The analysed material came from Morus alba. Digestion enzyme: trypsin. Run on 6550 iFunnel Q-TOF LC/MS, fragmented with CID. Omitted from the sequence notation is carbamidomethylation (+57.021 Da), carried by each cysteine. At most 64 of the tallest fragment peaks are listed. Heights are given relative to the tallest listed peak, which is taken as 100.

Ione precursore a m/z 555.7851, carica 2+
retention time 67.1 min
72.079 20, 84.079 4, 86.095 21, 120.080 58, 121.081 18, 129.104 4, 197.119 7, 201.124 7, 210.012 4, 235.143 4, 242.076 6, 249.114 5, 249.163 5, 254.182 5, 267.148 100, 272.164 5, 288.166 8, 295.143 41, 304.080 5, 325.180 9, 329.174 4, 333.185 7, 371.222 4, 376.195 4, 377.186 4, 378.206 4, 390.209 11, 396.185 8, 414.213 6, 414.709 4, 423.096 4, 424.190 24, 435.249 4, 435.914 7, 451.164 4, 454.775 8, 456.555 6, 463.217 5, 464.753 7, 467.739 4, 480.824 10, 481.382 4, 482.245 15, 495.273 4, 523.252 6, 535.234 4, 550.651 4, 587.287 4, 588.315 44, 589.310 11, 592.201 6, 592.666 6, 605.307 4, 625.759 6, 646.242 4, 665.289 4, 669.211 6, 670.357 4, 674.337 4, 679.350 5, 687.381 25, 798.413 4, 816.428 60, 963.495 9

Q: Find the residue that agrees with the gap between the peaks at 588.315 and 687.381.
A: A difference of 99.066 is observed; it matches valine (V), residue mass 99.068.

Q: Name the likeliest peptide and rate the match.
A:
#1 FFEVPTGWK, 99%

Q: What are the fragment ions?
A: [(72.079, "imm V"), (120.080, "imm F"), (267.148, "a2"), (295.143, "b2"), (390.209, "y3"), (396.185, "a3"), (424.190, "b3"), (482.245, "y8++"), (523.252, "b4"), (588.315, "y5"), (670.357, "y6-NH3"), (687.381, "y6"), (798.413, "y7-H2O"), (816.428, "y7"), (963.495, "y8")]